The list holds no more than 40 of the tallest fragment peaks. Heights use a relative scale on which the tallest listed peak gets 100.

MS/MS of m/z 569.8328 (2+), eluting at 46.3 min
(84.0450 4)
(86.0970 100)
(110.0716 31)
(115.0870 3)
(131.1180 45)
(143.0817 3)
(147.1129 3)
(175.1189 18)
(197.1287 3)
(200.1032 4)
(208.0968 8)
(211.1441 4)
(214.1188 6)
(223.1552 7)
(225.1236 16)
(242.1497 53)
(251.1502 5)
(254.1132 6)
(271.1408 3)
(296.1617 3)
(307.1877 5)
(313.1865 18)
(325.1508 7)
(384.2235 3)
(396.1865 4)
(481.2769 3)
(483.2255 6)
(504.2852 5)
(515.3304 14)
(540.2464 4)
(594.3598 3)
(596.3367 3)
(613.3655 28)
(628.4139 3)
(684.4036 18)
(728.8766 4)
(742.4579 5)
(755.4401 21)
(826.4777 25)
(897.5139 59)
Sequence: LQAAAAPLVER
Chance of being right: 99%
Calculated monoisotopic mass: 1137.6506 Da
Precursor error: +0.4 ppm
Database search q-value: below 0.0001
Order not shown by the fragments: L1-Q2, P7-E10
Peak assignments:
(84.0450 4) "imm(E-H2O)"
(86.0970 100) "imm(L/I)"
(110.0716 31) "n/a"
(115.0870 3) "int AA-CO"
(131.1180 45) "n/a"
(143.0817 3) "int AA"
(147.1129 3) "n/a"
(175.1189 18) "y1"
(197.1287 3) "n/a"
(200.1032 4) "int QA"
(208.0968 8) "n/a"
(211.1441 4) "int PL"
(214.1188 6) "int AAA"
(223.1552 7) "n/a"
(225.1236 16) "b2-NH3"
(242.1497 53) "b2"
(251.1502 5) "n/a"
(254.1132 6) "n/a"
(271.1408 3) "int QAA"
(296.1617 3) "b3-NH3"
(307.1877 5) "y5++"
(313.1865 18) "b3"
(325.1508 7) "n/a"
(384.2235 3) "b4"
(396.1865 4) "n/a"
(481.2769 3) "n/a"
(483.2255 6) "n/a"
(504.2852 5) "y10-H2O++"
(515.3304 14) "n/a"
(540.2464 4) "n/a"
(594.3598 3) "n/a"
(596.3367 3) "y5-NH3"
(613.3655 28) "y5"
(628.4139 3) "n/a"
(684.4036 18) "y6"
(728.8766 4) "n/a"
(742.4579 5) "n/a"
(755.4401 21) "y7"
(826.4777 25) "y8"
(897.5139 59) "y9"

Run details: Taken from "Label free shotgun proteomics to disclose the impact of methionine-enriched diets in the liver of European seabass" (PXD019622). The sample analysed here came from Dicentrarchus labrax. Sample conditions: material: liver; time: 85 days of feeding. The digest was prepared with trypsin. Source instrument: Q Exactive.